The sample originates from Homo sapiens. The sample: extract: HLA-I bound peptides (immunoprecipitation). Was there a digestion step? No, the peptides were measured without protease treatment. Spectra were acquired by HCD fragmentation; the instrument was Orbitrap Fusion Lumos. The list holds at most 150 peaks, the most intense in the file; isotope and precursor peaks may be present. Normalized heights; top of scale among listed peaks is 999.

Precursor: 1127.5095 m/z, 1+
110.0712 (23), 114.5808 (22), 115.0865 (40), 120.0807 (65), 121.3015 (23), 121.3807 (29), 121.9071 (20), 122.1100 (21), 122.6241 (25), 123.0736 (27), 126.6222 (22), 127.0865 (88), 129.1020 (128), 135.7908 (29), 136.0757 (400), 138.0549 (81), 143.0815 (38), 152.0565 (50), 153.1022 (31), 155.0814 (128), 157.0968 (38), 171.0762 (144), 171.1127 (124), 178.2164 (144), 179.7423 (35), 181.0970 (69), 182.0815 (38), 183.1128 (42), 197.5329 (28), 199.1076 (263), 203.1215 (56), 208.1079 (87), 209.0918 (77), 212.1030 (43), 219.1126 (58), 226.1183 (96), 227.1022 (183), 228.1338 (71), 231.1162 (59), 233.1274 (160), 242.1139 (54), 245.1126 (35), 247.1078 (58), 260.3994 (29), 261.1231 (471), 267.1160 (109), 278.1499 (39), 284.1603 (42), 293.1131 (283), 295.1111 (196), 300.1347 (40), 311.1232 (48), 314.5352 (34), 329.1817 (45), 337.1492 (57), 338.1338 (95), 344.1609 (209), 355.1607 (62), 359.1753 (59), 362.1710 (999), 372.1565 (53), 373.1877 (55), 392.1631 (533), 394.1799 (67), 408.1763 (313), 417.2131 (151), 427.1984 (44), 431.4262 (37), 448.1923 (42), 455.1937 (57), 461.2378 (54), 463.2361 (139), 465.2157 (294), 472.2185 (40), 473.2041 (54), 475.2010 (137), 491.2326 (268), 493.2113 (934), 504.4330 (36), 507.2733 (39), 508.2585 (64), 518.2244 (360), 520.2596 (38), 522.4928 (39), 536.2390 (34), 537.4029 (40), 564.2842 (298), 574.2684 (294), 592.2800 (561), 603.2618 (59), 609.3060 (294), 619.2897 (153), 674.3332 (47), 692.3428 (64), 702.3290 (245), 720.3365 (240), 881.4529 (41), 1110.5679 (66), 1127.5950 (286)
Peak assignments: 182.0815 y1 +Y, 311.1232 y2 +E, 408.1763 y3 +P, 536.2390 y4 +Q, 199.1076 b2 +TP, 362.1710 b3 +Y, 493.2113 b4 +M, 592.2800 b5 +V, 720.3365 b6 +Q, 293.1131 y2-H2O, 518.2244 y4-H2O, 475.2010 b4-H2O, 574.2684 b5-H2O, 702.3290 b6-H2O, 171.1127 a2, 465.2157 a4, 564.2842 a5, 692.3428 a6, 203.1215 MV-CO internal, 209.0918 PE-H2O internal, 226.1183 QP internal, 227.1022 PE internal, 228.1338 VQ internal, 231.1162 MV internal, 233.1274 PY-CO internal, 261.1231 PY internal, 267.1160 YM-CO internal, 295.1111 YM internal, 337.1492 QPE-H2O internal, 355.1607 QPE internal, 359.1753 MVQ internal, 392.1631 PYM internal, 394.1799 YMV internal, 491.2326 PYMV internal, 619.2897 PYMVQ internal, 136.0757 imm(Y)
ID: TPYMVQPEY
How sure: 0.99
Modified residues: none
Calculated mass: 1126.5005 Da
Precursor mass error: +1.5 ppm
Source protein: LIM domain-binding protein 2 (LDB2, O43679)
Precursor neutral mass: 1126.502 Da
Order taken from the database: T1-P2